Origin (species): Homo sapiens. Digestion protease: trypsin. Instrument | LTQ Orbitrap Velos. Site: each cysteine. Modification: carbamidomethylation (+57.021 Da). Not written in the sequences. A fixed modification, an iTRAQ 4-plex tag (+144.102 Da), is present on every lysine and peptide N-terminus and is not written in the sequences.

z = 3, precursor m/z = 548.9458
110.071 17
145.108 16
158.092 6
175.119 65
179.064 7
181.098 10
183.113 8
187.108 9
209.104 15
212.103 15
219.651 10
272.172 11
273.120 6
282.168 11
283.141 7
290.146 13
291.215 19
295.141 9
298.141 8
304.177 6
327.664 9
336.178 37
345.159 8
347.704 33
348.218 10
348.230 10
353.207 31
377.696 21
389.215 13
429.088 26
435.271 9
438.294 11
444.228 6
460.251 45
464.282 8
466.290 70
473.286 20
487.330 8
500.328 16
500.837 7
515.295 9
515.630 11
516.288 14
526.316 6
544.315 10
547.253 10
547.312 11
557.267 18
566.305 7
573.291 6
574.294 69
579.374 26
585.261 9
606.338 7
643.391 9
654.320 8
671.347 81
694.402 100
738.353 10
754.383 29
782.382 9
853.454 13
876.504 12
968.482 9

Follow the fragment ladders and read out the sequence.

The uncharged mass of the precursor at m/z 548.9458 (3+) is 1643.816 Da.

y fragments, read from the C-terminus, starting with one water and one proton (19.018):
y1 175.119: +156.101 = R
y2 290.146: +115.027 = D
y3 389.215: +99.069 = V
y4 460.251: +71.036 = A
y5 574.294: +114.043 = N
y6 671.347: +97.053 = P
From the end of the y ladder to the whole peptide (MH+): 973.48 = an unread stretch

b series, read from the N-terminus, starting from a proton (1.007):
b1 282.168: +281.161 = H with the terminal +144.10
b2 353.207: +71.039 = A
b3 466.290: +113.083 = L/I
b4 579.374: +113.084 = L/I
b5 694.402: +115.028 = D

Joining the ladders at b 694.402 and y 671.347: 280.08 = an unread stretch

What the steps support is HALLD<gap 280.08>PNAVDR; they leave the rest open. I and L are not distinguished.

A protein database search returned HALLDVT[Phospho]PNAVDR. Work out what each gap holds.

- VT[Phospho]: calculated 280.082, observed 280.08
Total: 1643.815 Da calculated, 1643.816 Da from the precursor.

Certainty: very strong
Labelled peaks:
  110.07 imm H
  145.11 whole tag
  158.09 y1-NH3
  175.12 y1
  212.10 internal PN
  273.12 y2-NH3
  282.17 b1
  283.14 internal PNA
  290.15 y2
  327.66 y6-NH3^2+
  336.18 y6^2+
  347.70 b5^2+
  353.21 b2
  377.70 y7-H3PO4^2+
  389.22 y3
  438.29 a3
  460.25 y4
  466.29 b3
  516.29 p-H3PO4^3+
  557.27 y5-NH3
  574.29 y5
  579.37 b4
  654.32 y6-NH3
  671.35 y6
  694.40 b5
  754.38 y7-H3PO4
  853.45 y8-H3PO4
  876.50 b7-H3PO4
  968.48 y9-H3PO4